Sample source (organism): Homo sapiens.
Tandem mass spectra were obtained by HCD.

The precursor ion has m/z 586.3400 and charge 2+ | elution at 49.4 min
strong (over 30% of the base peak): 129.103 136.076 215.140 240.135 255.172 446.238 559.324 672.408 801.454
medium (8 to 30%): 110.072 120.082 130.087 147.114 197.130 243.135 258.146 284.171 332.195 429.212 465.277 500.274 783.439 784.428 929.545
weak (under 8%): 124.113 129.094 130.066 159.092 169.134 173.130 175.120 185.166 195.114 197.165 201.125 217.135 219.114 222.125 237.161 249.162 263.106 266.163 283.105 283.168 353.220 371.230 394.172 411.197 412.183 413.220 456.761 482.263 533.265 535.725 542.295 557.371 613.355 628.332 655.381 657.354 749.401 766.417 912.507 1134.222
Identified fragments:
y1-18 129.103
y1-17 130.087
y1 147.114
a2 215.140
b2 243.135
y2-17 258.146
y3 332.195
b3-18 353.220
b3 371.230
y4-17 429.212
y4 446.238
y8-17^2 456.761
y8^2 465.277
b4-18 482.263
b4 500.274
y5-17 542.295
y5 559.324
b5 613.355
y6-17 655.381
y6 672.408
y7-18 783.439
y7-17 784.428
y7 801.454
y8 929.545
Interpretation: LEKELLNGQK
Certainty: very strong, 99%
Lower-ranked matches: none close
Molecular formula: C51H90N14O17 | Source protein: Glycerol-3-phosphate dehydrogenase [NAD(+)], cytoplasmic (GPD1, P21695) | Location: 287-296 | Species: Homo sapiens | Neutral mass: 1170.665 Da | Order not shown by the fragments: L1-E2, G8-Q9